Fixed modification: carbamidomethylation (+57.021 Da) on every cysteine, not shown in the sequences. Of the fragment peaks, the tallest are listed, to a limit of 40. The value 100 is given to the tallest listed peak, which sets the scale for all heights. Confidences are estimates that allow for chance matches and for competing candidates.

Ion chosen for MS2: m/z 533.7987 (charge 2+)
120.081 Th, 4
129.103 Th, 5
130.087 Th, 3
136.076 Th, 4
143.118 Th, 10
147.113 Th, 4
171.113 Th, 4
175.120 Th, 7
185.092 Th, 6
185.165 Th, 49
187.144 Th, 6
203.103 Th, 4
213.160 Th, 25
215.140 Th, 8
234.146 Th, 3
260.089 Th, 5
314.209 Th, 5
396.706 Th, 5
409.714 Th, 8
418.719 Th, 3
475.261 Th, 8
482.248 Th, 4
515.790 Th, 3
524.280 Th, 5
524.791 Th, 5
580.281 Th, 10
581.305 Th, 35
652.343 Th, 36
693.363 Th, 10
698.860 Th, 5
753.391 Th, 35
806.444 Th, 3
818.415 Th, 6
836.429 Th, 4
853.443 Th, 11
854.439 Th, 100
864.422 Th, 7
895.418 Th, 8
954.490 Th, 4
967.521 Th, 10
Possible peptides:
1) VLTTAGSYVR: 0.99
Elemental formula: C47H79N13O15 | Precursor mass error: +0.9 ppm | Intensity explained: 74% | Precursor neutral mass: 1065.583 Da | Order not shown by the fragments: S7-V9
Interpreted peaks: y1 = 175.120, y4 = 524.280, y5 = 581.305, y6 = 652.343, y7 = 753.391, y8 = 854.439, y9 = 967.521, b2 = 213.160, b3 = 314.209, y8-H2O = 836.429, y8-H2O++ = 418.719, y9-H2O++ = 475.261, a2 = 185.165, precursor-H2O++ = 524.791, internal-TT-H2O = 185.092, internal-LT-CO = 187.144, internal-TT = 203.103, internal-LT = 215.140, immonium Y = 136.076

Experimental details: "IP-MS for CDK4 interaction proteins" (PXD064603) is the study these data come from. Organism of origin: Homo sapiens. Experimental condition: strain: HEK-293T; material: cells; genotype: Flag empty vector; treatment: anti-Flag immunoprecipitation; time: 48 h after transfection; extract: Flag M2-agarose pull-down, SDS-PAGE. Digestion of the proteins employed trypsin. How were the spectra acquired? On Orbitrap Fusion Lumos, using HCD.